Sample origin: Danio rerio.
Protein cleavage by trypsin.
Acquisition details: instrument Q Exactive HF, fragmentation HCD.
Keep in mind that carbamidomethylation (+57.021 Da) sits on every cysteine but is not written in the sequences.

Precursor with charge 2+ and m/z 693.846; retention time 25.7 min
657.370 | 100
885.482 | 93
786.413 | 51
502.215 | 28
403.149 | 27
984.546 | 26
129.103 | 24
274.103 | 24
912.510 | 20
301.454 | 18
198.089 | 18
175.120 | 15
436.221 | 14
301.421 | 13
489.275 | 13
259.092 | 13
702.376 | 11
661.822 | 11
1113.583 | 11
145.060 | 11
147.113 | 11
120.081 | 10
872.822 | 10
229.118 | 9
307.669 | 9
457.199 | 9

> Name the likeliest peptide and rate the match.
SGEEVVEPASNLR
Confidence in the match: confident, 99%

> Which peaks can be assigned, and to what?
y1 (175.120); y4 (489.275); y6 (657.370); y7 (786.413); y8 (885.482); y9 (984.546); y10 (1113.583); b2 (145.060); b3 (274.103); b4 (403.149); b5 (502.215); internal-EV (229.118); internal-EE (259.092)

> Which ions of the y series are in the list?
y1, y4, y6, y7, y8, y9 and y10.

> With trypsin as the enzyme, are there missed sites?
There are none.

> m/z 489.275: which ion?
Ion y4 is the peak at m/z 489.275: the last 4 residues (SNLR), charge 1+.